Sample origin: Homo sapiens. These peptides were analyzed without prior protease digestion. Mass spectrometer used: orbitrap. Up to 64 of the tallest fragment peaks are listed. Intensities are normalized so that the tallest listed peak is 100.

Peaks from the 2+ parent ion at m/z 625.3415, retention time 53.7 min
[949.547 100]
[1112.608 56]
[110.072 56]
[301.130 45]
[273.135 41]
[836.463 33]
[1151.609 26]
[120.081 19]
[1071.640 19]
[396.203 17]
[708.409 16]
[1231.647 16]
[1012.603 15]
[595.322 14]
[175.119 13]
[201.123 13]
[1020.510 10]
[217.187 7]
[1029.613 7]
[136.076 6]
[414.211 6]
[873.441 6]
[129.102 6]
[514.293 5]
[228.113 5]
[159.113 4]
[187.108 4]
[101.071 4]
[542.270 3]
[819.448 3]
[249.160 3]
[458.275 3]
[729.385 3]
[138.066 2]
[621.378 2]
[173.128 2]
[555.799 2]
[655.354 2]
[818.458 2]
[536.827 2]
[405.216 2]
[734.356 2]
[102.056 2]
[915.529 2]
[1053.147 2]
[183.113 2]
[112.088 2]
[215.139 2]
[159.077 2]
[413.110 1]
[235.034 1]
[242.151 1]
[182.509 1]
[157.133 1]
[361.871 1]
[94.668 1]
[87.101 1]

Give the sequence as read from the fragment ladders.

The precursor has m/z 625.3415 and charge 2+, which gives a neutral mass of 1248.668 Da.

Stepping through the y ions from the C-terminus, beginning from water plus a proton (19.018):
y1 175.119: +156.101 = R
y(n) 595.322: +420.203 = a gap, not read here
y(n) 708.409: +113.087 = L/I
y(n) 836.463: +128.054 = Q
y(n) 949.547: +113.084 = L/I
y(n) 1112.608: +163.061 = Y
What remains between the final y ion and the whole peptide (MH+)? 137.07 = H

The b ions, taken from the N-terminus, build up from a proton (1.007):
b2 301.130: +300.123 = maybe H + Y, or N + W; order not shown
b3 414.211: +113.081 = L/I
b4 542.270: +128.059 = Q
b5 655.354: +113.084 = L/I

Sequence with mass gaps: HYLQL[420.203 Da]R. Read L as L or I.

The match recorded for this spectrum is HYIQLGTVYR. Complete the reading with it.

The gap of 420.203 is GTVY, calculated 420.201.
Peptide mass: 1248.662 Da (calculated).

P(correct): 0.99
Assignments:
  101.071 Imm-Q
  110.072 Imm-H
  112.088 Imm-R-NH3
  136.076 Imm-Y
  159.077 internal GT
  173.128 internal TV-CO
  175.119 y1
  183.113 internal TV-H2O
  201.123 internal TV
  242.151 internal IQ
  273.135 a2
  301.130 b2
  396.203 b3-H2O
  405.216 internal YIQ
  414.211 b3
  542.270 b4
  595.322 y5
  655.354 b5
  708.409 y6
  818.458 y7-H2O
  819.448 y7-NH3
  836.463 y7
  949.547 y8
  1112.608 y9